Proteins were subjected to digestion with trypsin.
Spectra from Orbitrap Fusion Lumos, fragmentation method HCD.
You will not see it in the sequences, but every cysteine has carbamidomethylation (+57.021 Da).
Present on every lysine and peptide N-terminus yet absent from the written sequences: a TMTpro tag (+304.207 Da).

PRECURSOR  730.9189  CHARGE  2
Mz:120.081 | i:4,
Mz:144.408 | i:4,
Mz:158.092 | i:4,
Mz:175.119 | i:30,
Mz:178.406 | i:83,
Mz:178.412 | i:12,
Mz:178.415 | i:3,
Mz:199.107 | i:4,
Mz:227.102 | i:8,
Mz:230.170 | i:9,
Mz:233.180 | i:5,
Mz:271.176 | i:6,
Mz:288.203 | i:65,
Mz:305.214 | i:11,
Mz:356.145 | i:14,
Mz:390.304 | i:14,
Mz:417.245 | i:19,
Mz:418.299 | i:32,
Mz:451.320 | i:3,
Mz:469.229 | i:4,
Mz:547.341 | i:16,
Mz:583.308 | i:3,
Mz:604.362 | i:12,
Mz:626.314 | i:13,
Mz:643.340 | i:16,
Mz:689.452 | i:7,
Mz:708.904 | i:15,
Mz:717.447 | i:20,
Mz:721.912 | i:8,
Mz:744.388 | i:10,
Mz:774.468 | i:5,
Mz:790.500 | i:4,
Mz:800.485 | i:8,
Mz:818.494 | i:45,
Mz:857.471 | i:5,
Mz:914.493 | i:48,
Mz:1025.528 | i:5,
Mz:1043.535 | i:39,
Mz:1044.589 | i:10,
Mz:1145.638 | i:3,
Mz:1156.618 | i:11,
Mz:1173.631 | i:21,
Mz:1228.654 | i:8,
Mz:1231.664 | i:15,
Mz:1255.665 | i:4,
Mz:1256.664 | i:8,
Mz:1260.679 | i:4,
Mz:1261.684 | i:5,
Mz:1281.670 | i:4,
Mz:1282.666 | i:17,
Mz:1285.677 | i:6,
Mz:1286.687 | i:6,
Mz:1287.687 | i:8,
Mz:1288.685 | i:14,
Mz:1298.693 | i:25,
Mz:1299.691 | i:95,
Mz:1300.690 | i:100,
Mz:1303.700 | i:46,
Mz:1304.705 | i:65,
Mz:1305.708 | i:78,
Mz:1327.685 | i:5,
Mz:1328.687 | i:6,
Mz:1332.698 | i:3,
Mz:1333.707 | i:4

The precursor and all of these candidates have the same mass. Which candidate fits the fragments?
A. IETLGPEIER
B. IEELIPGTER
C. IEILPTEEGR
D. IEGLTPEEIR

Answer: D (IEGLTPEEIR). Matched b and y ions stand at 9 for A, 5 for B, 5 for C and 15 for D.

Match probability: 0.99
Annotation:
175.119 y1
288.203 y2
417.245 y3
643.340 y5
744.388 y6
857.471 y7
914.493 y8
1043.535 y9
418.299 b1
547.341 b2
604.362 b3
717.447 b4
818.494 b5
1044.589 b7
1173.631 b8
158.092 y1-NH3
271.176 y2-NH3
626.314 y5-NH3
1025.528 y9-H2O
800.485 b5-H2O
390.304 a1
689.452 a4
790.500 a5
1145.638 a8
721.912 precursor-H2O²⁺
356.145 int. PEE
469.229 int. PEEI
305.214 tag ion